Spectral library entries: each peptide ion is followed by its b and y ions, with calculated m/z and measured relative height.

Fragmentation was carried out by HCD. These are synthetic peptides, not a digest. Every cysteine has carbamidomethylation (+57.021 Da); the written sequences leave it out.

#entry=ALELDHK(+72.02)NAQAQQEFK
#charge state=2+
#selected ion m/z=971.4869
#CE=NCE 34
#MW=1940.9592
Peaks
1. 147.113 = 388 "y(1)"
2. 185.128 = 427 "b(2)"
3. 294.181 = 999 "y(2)"
4. 314.171 = 390 "b(3)"
5. 423.224 = 178 "y(3)"
6. 427.255 = 90 "b(4)"
7. 532.772 = 81 "b(9) 2+"
8. 542.282 = 96 "b(5)"
9. 551.282 = 365 "y(4)"
10. 596.801 = 100 "b(10) 2+"
11. 632.320 = 72 "y(10) 2+"
12. 679.341 = 568 "y(5)"
13. 700.849 = 239 "y(11) 2+"
14. 750.378 = 354 "y(6)"
15. 758.363 = 63 "y(12) 2+"
16. 814.905 = 104 "y(13) 2+"
17. 878.437 = 109 "y(7)"
18. 879.457 = 541 "b(7)"
19. 949.474 = 286 "y(8)"
20. 993.500 = 324 "b(8)"
21. 1063.517 = 636 "y(9)"
22. 1064.537 = 682 "b(9)"
23. 1192.596 = 500 "b(10)"
24. 1263.633 = 805 "y(10)"
25. 1391.691 = 229 "b(12)"
26. 1400.692 = 92 "y(11)"
27. 1515.719 = 139 "y(12)"
28. 1519.750 = 142 "b(13)"
29. 1648.792 = 98 "b(14)"

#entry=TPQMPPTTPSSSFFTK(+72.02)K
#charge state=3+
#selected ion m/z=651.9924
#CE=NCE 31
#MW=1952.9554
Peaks
1. 147.113 = 999 "y(1)"
2. 327.166 = 124 "b(3)"
3. 347.229 = 679 "y(2)"
4. 415.226 = 172 "y(6) 2+"
5. 448.277 = 264 "y(3)"
6. 458.207 = 711 "b(4)"
7. 550.785 = 858 "y(9) 2+"
8. 555.260 = 328 "b(5)"
9. 595.345 = 359 "y(4)"
10. 601.309 = 52 "y(10) 2+"
11. 700.359 = 72 "y(12) 2+"
12. 742.413 = 298 "y(5)"
13. 748.885 = 109 "y(13) 2+"
14. 753.360 = 217 "b(7)"
15. 829.445 = 285 "y(6)"
16. 854.408 = 710 "b(8)"
17. 916.477 = 177 "y(7)"
18. 1003.509 = 584 "y(8)"
19. 1100.562 = 595 "y(9)"
20. 1302.658 = 14 "y(11)"

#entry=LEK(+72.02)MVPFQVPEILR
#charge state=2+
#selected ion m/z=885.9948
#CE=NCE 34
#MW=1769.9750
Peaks
1. 175.119 = 344 "y(1)"
2. 243.134 = 46 "b(2)"
3. 288.203 = 29 "y(2)"
4. 401.287 = 23 "y(3)"
5. 443.250 = 357 "b(3)"
6. 574.291 = 56 "b(4)"
7. 627.382 = 129 "y(5)"
8. 726.451 = 28 "y(6)"
9. 1001.578 = 35 "y(8)"
10. 1098.631 = 999 "y(9)"
11. 1197.699 = 108 "y(10)"
12. 1328.740 = 69 "y(11)"

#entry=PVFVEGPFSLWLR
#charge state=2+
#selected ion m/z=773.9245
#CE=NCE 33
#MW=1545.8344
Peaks
1. 175.119 = 274 "y(1)"
2. 197.128 = 671 "b(2)"
3. 344.197 = 491 "b(3)"
4. 918.520 = 134 "y(7)"
5. 975.541 = 640 "y(8)"
6. 1104.584 = 999 "y(9)"
7. 1203.652 = 184 "y(10)"
8. 1350.720 = 494 "y(11)"
9. 1449.789 = 98 "y(12)"

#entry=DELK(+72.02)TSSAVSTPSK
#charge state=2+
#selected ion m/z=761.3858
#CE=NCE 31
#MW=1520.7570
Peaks
1. 147.113 = 223 "y(1)"
2. 234.145 = 102 "y(2)"
3. 245.077 = 765 "b(2)"
4. 331.198 = 999 "y(3)"
5. 358.161 = 257 "b(3)"
6. 432.245 = 213 "y(4)"
7. 519.277 = 376 "y(5)"
8. 558.277 = 112 "b(4)"
9. 582.809 = 65 "y(11) 2+"
10. 596.291 = 139 "b(11) 2+"
11. 618.346 = 142 "y(6)"
12. 639.351 = 135 "y(12) 2+"
13. 659.325 = 34 "b(5)"
14. 689.383 = 112 "y(7)"
15. 776.415 = 205 "y(8)"
16. 863.447 = 487 "y(9)"
17. 964.495 = 989 "y(10)"
18. 1003.494 = 29 "b(9)"
19. 1090.526 = 17 "b(10)"
20. 1164.611 = 291 "y(11)"
21. 1277.695 = 64 "y(12)"

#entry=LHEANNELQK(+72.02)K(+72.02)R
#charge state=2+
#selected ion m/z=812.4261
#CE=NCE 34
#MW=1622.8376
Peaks
1. 175.119 = 476 "y(1)"
2. 251.150 = 999 "b(2)"
3. 375.235 = 109 "y(2)"
4. 380.193 = 399 "b(3)"
5. 451.230 = 127 "b(4)"
6. 575.351 = 124 "y(3)"
7. 703.410 = 81 "y(4)"
8. 755.884 = 175 "y(11) 2+"
9. 816.494 = 175 "y(5)"
10. 945.536 = 123 "y(6)"
11. 1059.579 = 182 "y(7)"
12. 1173.622 = 282 "y(8)"
13. 1244.659 = 659 "y(9)"
14. 1373.702 = 973 "y(10)"

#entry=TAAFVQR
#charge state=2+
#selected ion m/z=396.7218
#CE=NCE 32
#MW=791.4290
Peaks
1. 173.092 = 654 "b(2)"
2. 175.119 = 999 "y(1)"
3. 244.129 = 179 "b(3)"
4. 275.161 = 24 "y(4) 2+"
5. 303.178 = 203 "y(2)"
6. 310.679 = 24 "y(5) 2+"
7. 402.246 = 123 "y(3)"
8. 490.266 = 5 "b(5)"
9. 549.314 = 172 "y(4)"
10. 620.352 = 460 "y(5)"
11. 691.389 = 126 "y(6)"

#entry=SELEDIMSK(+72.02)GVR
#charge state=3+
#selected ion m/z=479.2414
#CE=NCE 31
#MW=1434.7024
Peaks
1. 175.119 = 288 "y(1)"
2. 217.082 = 169 "b(2)"
3. 274.187 = 62 "y(2)"
4. 309.682 = 87 "y(5) 2+"
5. 330.166 = 150 "b(3)"
6. 331.209 = 331 "y(3)"
7. 375.202 = 29 "y(6) 2+"
8. 459.209 = 51 "b(4)"
9. 489.258 = 17 "y(8) 2+"
10. 531.325 = 140 "y(4)"
11. 553.258 = 8 "b(9) 2+"
12. 574.235 = 166 "b(5)"
13. 618.357 = 999 "y(5)"
14. 749.397 = 106 "y(6)"
15. 818.360 = 16 "b(7)"
16. 977.508 = 28 "y(8)"
17. 1106.551 = 3 "y(9)"

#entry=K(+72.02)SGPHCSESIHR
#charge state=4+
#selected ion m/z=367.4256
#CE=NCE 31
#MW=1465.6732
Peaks
1. 156.593 = 115 "y(2) 2+"
2. 173.092 = 11 "b(3) 2+"
3. 175.119 = 999 "y(1)"
4. 256.651 = 59 "y(4) 2+"
5. 288.155 = 66 "b(2)"
6. 290.148 = 34 "b(5) 2+"
7. 312.178 = 352 "y(2)"
8. 319.136 = 6 "b(8) 3+"
9. 321.172 = 21 "y(5) 2+"
10. 364.688 = 18 "y(6) 2+"
11. 370.163 = 30 "b(6) 2+"
12. 393.849 = 73 "y(10) 3+"
13. 425.262 = 76 "y(3)"
14. 444.703 = 9 "y(7) 2+"
15. 512.294 = 151 "y(4)"
16. 521.717 = 4 "b(9) 2+"
17. 561.759 = 4 "y(9) 2+"
18. 579.289 = 88 "b(5)"
19. 590.270 = 34 "y(10) 2+"
20. 641.337 = 32 "y(5)"
21. 728.369 = 26 "y(6)"

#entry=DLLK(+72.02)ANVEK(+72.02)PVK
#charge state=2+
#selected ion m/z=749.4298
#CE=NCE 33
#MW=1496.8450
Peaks
1. 147.113 = 181 "y(1)"
2. 229.118 = 498 "b(2)"
3. 246.181 = 36 "y(2)"
4. 342.202 = 145 "b(3)"
5. 343.234 = 578 "y(3)"
6. 542.318 = 81 "b(4)"
7. 543.350 = 270 "y(4)"
8. 578.832 = 46 "y(9) 2+"
9. 613.356 = 24 "b(5)"
10. 635.374 = 31 "y(10) 2+"
11. 672.393 = 195 "y(5)"
12. 727.398 = 30 "b(6)"
13. 771.461 = 128 "y(6)"
14. 826.467 = 29 "b(7)"
15. 885.504 = 454 "y(7)"
16. 956.541 = 999 "y(8)"
17. 1156.657 = 437 "y(9)"
18. 1269.741 = 88 "y(10)"

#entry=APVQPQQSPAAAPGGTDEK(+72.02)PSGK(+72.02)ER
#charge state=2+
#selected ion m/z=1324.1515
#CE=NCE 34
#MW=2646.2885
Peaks
1. 169.097 = 175 "b(2)"
2. 175.119 = 228 "y(1)"
3. 268.166 = 132 "b(3)"
4. 396.224 = 367 "b(4)"
5. 561.299 = 103 "y(4)"
6. 621.336 = 69 "b(6)"
7. 745.384 = 504 "y(6)"
8. 749.394 = 114 "b(7)"
9. 751.360 = 168 "y(13) 2+"
10. 836.426 = 77 "b(8)"
11. 945.500 = 221 "y(7)"
12. 1074.543 = 300 "y(8)"
13. 1075.553 = 175 "b(11)"
14. 1126.543 = 64 "y(21) 2+"
15. 1146.590 = 110 "b(12)"
16. 1189.570 = 76 "y(9)"
17. 1347.639 = 81 "y(11)"
18. 1404.660 = 95 "y(12)"
19. 1501.713 = 999 "y(13)"
20. 1572.750 = 225 "y(14)"
21. 1573.760 = 230 "b(17)"
22. 1643.787 = 102 "y(15)"
23. 1811.877 = 413 "y(17)"
24. 1898.909 = 167 "y(18)"